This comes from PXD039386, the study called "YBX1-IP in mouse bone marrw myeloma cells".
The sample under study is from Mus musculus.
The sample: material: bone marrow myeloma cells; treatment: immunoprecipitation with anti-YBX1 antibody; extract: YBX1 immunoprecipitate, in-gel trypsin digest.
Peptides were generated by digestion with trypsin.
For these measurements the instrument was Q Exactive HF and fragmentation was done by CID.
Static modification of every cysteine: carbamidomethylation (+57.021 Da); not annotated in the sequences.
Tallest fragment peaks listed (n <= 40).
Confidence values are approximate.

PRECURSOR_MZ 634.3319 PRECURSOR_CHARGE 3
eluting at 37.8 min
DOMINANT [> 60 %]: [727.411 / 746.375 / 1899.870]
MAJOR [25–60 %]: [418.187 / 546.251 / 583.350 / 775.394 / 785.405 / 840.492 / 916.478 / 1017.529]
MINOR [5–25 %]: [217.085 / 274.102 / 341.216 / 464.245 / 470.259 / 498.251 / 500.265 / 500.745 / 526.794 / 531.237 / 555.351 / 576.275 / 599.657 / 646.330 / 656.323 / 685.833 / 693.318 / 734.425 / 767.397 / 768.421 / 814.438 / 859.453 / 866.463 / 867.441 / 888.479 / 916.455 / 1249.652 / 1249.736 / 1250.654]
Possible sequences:
1. LQVELDSVTGLLSQS[Dehydrated]DSK [30%]
2. LQVELDSVTGLLSQSDS[Dehydrated]K [30%]
3. LQVELDSVTGLLSQSD[Dehydrated]SK [30%]
Localization is not certain.
Species: Mus musculus; Precursor neutral mass: 1899.974 Da
Matched peaks for the leading candidate: 418.187 y4; 546.251 y5 +Q; 746.375 y7 +LS; 859.453 y8 +L; 916.478 y9 +G; 1017.529 y10 +T; 341.216 b3 +LQV; 470.259 b4 +E; 583.350 b5 +L; 785.405 b7 +DS; 500.265 y10-H2O(2+); 500.745 y10-NH3(2+); 767.397 b7-H2O; 866.463 b8-H2O; 867.441 b8-NH3; 555.351 a5